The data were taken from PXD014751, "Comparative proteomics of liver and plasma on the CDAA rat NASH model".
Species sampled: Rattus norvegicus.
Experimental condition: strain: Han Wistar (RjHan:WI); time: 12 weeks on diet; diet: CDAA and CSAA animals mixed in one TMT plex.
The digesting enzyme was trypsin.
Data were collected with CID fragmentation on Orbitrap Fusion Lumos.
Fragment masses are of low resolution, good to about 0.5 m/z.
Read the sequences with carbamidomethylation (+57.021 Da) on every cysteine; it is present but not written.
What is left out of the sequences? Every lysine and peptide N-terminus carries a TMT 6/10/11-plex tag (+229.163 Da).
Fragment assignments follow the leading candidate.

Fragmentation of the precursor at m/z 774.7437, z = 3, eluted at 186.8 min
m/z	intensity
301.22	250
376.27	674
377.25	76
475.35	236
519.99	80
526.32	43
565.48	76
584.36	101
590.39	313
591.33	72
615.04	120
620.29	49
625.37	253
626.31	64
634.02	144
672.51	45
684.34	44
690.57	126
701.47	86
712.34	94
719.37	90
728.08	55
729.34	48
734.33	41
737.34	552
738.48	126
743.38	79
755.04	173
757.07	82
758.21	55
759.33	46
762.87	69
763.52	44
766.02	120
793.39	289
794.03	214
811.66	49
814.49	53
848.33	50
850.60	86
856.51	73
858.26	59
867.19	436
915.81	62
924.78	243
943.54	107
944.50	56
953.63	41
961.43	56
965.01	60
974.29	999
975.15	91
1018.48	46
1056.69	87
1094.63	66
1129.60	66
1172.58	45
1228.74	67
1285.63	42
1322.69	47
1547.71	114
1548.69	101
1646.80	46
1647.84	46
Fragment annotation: 301.22 (b1); 376.27 (y1); 377.25 (y1 M+1); 475.35 (y2); 526.32 (b4); 565.48 (b11^2); 590.39 (y3); 591.33 (y3 M+1); 615.04 (b12^2); 625.37 (b5); 626.31 (b5 M+1); 672.51 (b13^2); 690.57 (y10^2); 712.34 (b6); 719.37 (y4-18); 728.08 (b14-18^2); 737.34 (y4 or b14^2); 793.39 (b15^2); 850.60 (y5); 856.51 (b8); 867.19 (b16^2); 924.78 (b17^2); 943.54 (b9); 944.50 (b9 M+1); 965.01 (b18-18^2); 974.29 (b18^2); 1094.63 (y7); 1129.60 (b11); 1228.74 (b12); 1322.69 (y9)
Proposed peptide: APGAVSGSSGEVDELFDVK (prob. 99%)
Mods: only the fixed ones | Chemical formula: C96[13C]8H166N22[15N]2O35 | Theoretical neutral mass: 2321.2157 Da | Matched intensity: 69% | Bond coverage: 15 of 18 | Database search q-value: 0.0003 | Neutral mass: 2321.209 Da | Cleavage: one end was not made by the enzyme